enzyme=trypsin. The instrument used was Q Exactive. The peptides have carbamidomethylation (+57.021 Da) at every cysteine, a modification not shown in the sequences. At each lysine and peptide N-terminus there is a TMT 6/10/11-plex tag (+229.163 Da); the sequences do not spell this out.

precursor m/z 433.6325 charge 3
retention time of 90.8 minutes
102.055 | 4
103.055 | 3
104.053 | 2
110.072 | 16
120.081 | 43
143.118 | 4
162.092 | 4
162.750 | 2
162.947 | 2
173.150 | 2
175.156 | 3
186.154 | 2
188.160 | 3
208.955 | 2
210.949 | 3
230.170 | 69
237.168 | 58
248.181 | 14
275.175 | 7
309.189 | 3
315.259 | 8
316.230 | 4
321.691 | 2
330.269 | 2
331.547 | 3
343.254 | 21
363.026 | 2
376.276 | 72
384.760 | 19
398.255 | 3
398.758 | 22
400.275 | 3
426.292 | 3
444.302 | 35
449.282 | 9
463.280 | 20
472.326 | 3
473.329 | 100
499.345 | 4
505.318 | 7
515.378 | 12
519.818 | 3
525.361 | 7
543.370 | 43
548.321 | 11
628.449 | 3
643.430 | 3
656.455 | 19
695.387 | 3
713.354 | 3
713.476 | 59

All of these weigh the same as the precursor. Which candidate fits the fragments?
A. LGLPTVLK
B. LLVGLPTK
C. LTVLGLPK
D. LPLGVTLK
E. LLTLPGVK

Pick C, LTVLGLPK. Match counts for b and y ions: 3 for A, 2 for B, 9 for C, 2 for D and 2 for E.

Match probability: 99%
Peaks accounted for: 230.170 (intact tag), 237.168 (y2++), 315.259 (a1), 343.254 (b1), 376.276 (y1), 426.292 (b2-H2O), 444.302 (b2), 473.329 (y2), 515.378 (a3), 525.361 (b3-H2O), 543.370 (b3), 643.430 (y4), 656.455 (b4), 713.476 (b5)